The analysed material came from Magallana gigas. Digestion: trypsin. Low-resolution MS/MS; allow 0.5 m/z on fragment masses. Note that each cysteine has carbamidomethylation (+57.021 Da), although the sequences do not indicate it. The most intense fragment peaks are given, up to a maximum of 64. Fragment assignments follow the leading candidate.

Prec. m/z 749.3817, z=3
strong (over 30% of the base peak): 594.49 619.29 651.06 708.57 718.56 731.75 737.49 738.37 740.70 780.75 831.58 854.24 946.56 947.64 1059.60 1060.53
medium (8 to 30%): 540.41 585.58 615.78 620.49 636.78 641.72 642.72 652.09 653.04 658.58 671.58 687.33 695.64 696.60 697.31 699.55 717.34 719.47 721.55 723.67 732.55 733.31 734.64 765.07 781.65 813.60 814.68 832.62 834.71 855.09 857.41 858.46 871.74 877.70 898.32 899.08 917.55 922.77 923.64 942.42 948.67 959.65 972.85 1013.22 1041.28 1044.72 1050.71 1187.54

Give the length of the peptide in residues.
21 residues in total.

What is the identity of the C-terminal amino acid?
Lysine (K)

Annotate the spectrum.
- b11++ or y11++, 594.49
- y6, 619.29
- b12++, 651.06
- b6, 687.33
- y13++, 695.64
- b13-H2O++, 699.55
- b13++, 708.57
- y7, 718.56
- y7 13C, 719.47
- b14++, 765.07
- y15++, 780.75
- b15++, 814.68
- y8, 831.58
- y8 13C, 832.62
- y16++, 854.24
- b8, 857.41
- b8 13C, 858.46
- b16++, 871.74
- y17++, 922.77
- y9, 946.56
- y9 13C, 947.64
- b19-H2O++, 1013.22
- y19++, 1044.72
- b20++, 1050.71
- y10, 1059.60
- y10 13C, 1060.53
- b11, 1187.54

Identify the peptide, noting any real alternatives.
GTDEHFGISDKIDIVNSTLGK
How sure: 99%
Other contenders: none found

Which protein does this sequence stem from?
2-amino-3-ketobutyrate coenzyme A ligase, mitochondrial (A0A8W8N4Y9), residues 246 to 266 (other genes whose proteins hold it: 3).

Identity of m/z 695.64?
m/z 695.64 is due to y13++, that is, the last 13 residues (SDKIDIVNSTLGK), charge 2+.

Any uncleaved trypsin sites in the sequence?
Missed cleavage count: 1; located after K11.

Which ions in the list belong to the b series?
b6, b8, b11, b12, b13, b14, b15, b16 and b20.